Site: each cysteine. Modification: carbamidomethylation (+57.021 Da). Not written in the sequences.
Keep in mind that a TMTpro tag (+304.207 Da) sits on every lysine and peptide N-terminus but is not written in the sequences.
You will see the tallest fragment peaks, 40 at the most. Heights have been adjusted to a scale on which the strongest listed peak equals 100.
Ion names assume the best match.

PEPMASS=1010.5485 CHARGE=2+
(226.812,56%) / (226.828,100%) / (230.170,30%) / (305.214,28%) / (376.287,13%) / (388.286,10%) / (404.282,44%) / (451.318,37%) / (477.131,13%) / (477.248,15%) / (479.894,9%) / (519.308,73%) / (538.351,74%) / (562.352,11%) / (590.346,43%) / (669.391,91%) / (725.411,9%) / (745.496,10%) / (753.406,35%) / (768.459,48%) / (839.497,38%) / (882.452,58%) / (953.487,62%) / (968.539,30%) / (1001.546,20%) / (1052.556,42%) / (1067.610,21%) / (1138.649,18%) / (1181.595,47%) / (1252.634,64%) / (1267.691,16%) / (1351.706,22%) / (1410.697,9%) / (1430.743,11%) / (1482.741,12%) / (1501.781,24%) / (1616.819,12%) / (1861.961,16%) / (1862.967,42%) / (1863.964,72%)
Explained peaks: 451.318 y1+ +K, 538.351 y2+ +S, 669.391 y3+ +M, 768.459 y4+ +V, 839.497 y5+ +A, 968.539 y6+ +E, 1067.610 y7+ +V, 1138.649 y8+ +A, 1267.691 y9+ +E, 1430.743 y10+ +Y, 1501.781 y11+ +A, 1616.819 y12+ +D, 404.282 b1+ +V, 519.308 b2+ +D, 590.346 b3+ +A, 753.406 b4+ +Y, 882.452 b5+ +E, 953.487 b6+ +A, 1052.556 b7+ +V, 1181.595 b8+ +E, 1252.634 b9+ +A, 1351.706 b10+ +V, 1482.741 b11+ +M, 376.287 a1+, 562.352 a3+, 725.411 a4+, 1001.546 prec-H2O++, 305.214 whole tag
Interpretation: VDAYEAVEAVMSK, confident, 99%
PTMs: only the fixed ones
Chemical formula: C77[13C]14H148N16[15N]4O28S
Error: -1.0 ppm
Cleavages seen: 12 of 12
Organism: Bdellovibrio bacteriovorus
Measured neutral mass: 2019.082 Da
Residues the ladder does not order: none

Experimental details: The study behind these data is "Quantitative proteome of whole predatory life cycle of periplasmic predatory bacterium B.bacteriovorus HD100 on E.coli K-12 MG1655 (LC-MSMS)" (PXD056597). Sample: Bdellovibrio bacteriovorus HD100. Conditions of this sample: strain: HD100 and K-12 MG1655; material: cell pellet; genotype: wild type; medium: Ca/HEPES buffer. Digestion was done with trypsin. What were the spectra measured on? Orbitrap Fusion Lumos.